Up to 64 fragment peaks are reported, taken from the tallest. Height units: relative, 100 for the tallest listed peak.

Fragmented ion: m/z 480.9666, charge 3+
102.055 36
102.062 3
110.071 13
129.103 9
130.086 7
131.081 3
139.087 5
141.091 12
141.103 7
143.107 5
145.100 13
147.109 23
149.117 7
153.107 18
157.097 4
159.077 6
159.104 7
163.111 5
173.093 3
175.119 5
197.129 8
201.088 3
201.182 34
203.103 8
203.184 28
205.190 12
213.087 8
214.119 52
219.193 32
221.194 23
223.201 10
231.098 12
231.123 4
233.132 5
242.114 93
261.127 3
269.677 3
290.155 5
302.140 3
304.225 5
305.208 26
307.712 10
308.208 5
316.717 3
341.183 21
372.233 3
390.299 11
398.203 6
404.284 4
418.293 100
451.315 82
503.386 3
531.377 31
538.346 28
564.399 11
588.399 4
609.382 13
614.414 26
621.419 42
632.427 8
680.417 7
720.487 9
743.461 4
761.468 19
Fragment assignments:
- 451.315: y1 +K[+304.2054]
- 538.346: y2 +S
- 269.677: y2 2+
- 609.382: y3 +A
- 680.417: y4 +A
- 418.293: b1 +[+304.2054]-L
- 531.377: b2 +I
- 632.427: b3 +T
- 761.468: b4 +E
- 614.414: b3-H2O
- 743.461: b4-H2O
- 390.299: a1
- 503.386: a2
- 102.055: imm E
- 305.208: intact tag
Proposed sequence: [+304.2054]-LITEAASK[+304.2054]
Est. probability: 99%
Elemental formula: C50[13C]14H113N15[15N]2O19 | Calculated mass: 1439.8809 Da | Intensity explained: 39% | Bonds covered: 7 of 7 | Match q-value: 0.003 | Organism: Capra hircus | Measured neutral mass: 1439.878 Da

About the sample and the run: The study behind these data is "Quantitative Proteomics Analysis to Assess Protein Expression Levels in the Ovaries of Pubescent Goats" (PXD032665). Taxon: Capra hircus. The sample: strain: Anhui white goat; material: ovary; itraq mix: prepubertal and pubertal ovaries. Cleavage enzyme: trypsin. Note that the instrument was Q Exactive HF.